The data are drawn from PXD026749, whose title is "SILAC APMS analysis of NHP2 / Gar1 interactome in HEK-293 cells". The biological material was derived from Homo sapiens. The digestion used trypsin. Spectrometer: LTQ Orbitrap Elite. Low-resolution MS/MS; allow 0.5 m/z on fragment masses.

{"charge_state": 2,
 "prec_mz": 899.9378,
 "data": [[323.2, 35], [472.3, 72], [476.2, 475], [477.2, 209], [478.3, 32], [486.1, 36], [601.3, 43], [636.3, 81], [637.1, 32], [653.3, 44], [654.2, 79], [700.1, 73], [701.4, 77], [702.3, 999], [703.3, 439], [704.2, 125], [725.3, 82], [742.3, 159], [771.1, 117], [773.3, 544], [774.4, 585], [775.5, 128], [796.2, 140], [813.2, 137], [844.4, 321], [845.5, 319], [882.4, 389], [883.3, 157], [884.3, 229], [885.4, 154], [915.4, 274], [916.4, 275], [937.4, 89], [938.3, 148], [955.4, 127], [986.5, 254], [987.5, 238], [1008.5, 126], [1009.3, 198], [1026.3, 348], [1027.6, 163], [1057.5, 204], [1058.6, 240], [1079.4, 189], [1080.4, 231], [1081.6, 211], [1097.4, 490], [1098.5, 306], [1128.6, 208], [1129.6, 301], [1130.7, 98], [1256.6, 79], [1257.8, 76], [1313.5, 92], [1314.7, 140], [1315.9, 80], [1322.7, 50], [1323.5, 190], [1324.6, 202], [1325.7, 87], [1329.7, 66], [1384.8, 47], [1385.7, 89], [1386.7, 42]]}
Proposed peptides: {"GDNQAGGAAAAAAAPEPPPR(+10)": "99%"}
Monoisotopic mass: 1797.8633 Da; Precursor mass error: -1.3 ppm; Protein match: Insulin receptor substrate 4 (IRS4, O14654); Location: 1199-1218; Organism: Homo sapiens; Measured neutral mass: 1797.861 Da; Order taken from the database: G1-Q4, G7-A8, P15-E16, P17-R20
Interpreted peaks: 476.2: y4 | 702.3: y6 +PE | 773.3: y7 +A | 844.4: y8 +A | 915.4: y9 +A | 986.5: y10 +A | 1057.5: y11 +A | 1128.6: y12 +A | 1256.6: y14 +GA | 1313.5: y15 +G | 1384.8: y16 +A | 486.1: b5 | 742.3: b9 | 813.2: b10 +A | 884.3: b11 +A | 955.4: b12 +A | 1026.3: b13 +A | 1097.4: b14 +A | 1323.5: b16 +PE | 653.3: b8-H2O | 654.2: b8-NH3 | 725.3: b9-NH3 | 796.2: b10-NH3 | 937.4: b12-H2O | 938.3: b12-NH3 | 1008.5: b13-H2O | 1009.3: b13-NH3 | 1079.4: b14-H2O | 1080.4: b14-NH3 | 477.2: y4 iso1 | 703.3: y6 iso1 | 885.4: b11 iso1 | 1098.5: b14 iso1